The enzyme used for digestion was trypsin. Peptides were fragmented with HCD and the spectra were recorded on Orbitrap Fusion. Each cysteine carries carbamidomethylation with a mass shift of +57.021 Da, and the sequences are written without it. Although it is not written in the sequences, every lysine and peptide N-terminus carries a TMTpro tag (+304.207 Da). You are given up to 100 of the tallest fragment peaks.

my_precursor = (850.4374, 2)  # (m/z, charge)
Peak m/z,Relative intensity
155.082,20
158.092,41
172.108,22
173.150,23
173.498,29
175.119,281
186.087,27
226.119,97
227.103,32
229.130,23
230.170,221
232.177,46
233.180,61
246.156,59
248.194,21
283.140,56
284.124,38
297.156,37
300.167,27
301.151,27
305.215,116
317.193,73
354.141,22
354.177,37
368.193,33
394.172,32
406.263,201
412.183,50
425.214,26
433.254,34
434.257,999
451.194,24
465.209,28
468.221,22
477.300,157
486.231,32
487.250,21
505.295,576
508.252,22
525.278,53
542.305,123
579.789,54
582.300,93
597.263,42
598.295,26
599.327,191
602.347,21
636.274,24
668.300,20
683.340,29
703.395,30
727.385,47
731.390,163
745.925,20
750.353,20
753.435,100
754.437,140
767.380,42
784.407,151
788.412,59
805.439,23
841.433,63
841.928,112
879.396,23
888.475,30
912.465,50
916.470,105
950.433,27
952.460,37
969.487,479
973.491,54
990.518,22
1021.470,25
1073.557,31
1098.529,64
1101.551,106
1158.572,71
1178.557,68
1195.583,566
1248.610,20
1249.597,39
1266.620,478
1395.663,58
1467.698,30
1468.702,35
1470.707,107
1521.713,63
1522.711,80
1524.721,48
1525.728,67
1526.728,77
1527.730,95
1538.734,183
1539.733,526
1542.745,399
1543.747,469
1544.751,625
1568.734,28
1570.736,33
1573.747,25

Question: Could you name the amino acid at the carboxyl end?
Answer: R, that is, arginine.

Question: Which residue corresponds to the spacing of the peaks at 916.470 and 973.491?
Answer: The interval measures 57.021 and matches glycine (G), residue mass 57.021.

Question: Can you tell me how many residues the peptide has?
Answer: 14 residues in total.

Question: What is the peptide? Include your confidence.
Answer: EAPEGQGQGPQAAR
ID confidence: 0.99
Runners-up: none

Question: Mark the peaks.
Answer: 434.26 is b1; 505.30 is b2; 1195.58 is y12; 969.49 is y10; 1266.62 is y13; 175.12 is y1; 406.26 is a1; 599.33 is y6; 731.39 is b4; 477.30 is a2; 784.41 is y8; 542.31 is y5; 305.22 is cleaved tag; 841.93 is parent-NH3^2; 1101.55 is b8; 916.47 is b6; 226.12 is PQ internal; 582.30 is y6-NH3; 317.19 is y3; 1158.57 is b9; 1178.56 is y12-NH3; 1098.53 is y11; 841.43 is parent-H2O^2; 246.16 is y2; 788.41 is b5; 283.14 is QGP internal; 973.49 is b7; 525.28 is y5-NH3; 912.47 is y9; 412.18 is PEGQ internal; 727.39 is y7; 767.38 is y8-NH3; 597.26 is PEGQGQ internal; 158.09 is y1-NH3; 1249.60 is y13-NH3; 284.12 is PEG internal; 354.18 is GPQA internal; 952.46 is y10-NH3; 297.16 is PQA internal; 368.19 is PQAA internal; 227.10 is PE internal; 1073.56 is a8; 703.40 is a4; 888.48 is a6; 186.09 is GQ internal; 300.17 is y3-NH3; 598.30 is y12^2; 229.13 is y2-NH3; 602.35 is b3; 155.08 is GP internal; 1248.61 is y13-H2O

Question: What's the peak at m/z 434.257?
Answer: You are looking at b1 at m/z 434.257, which corresponds to the first residue (E), charge 1+.

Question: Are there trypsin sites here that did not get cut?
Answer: None were missed.